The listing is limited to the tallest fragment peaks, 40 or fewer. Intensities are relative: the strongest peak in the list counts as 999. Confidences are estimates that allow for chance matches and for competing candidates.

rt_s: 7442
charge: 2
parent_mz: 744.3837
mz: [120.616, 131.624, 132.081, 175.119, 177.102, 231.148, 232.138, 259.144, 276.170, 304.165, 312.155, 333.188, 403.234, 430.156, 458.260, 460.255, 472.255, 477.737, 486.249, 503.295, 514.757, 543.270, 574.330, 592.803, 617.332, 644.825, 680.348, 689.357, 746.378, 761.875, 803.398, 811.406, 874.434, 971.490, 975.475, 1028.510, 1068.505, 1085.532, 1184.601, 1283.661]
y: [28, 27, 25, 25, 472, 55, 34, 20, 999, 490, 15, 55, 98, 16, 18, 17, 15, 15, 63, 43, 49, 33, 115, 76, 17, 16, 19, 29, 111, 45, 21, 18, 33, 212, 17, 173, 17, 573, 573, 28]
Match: [Carbamidomethyl]-FVVGGPQGDAGLTGR, 0.80
Neutral mass: 1486.753 Da
Explained peaks: 175.119 -> y1 +R, 232.138 -> y2 +G, 333.188 -> y3 +T, 503.295 -> y5 +GL, 574.330 -> y6 +A, 689.357 -> y7 +D, 746.378 -> y8 +G, 874.434 -> y9 +Q, 971.490 -> y10 +P, 486.249 -> y10^2, 1028.510 -> y11 +G, 514.757 -> y11^2, 1085.532 -> y12 +G, 543.270 -> y12^2, 1184.601 -> y13 +V, 592.803 -> y13^2, 1283.661 -> y14 +V, 304.165 -> b2 +[Carbamidomethyl]-FV, 403.234 -> b3 +V, 460.255 -> b4 +G, 477.737 -> y10-NH3^2, 1068.505 -> y12-NH3, 177.102 -> a1, 276.170 -> a2

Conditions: Conditions of this sample: organism: Synechococcus; treatment: cyanophage infection. Protease used: trypsin. Fragmentation by HCD; spectra measured on Q Exactive.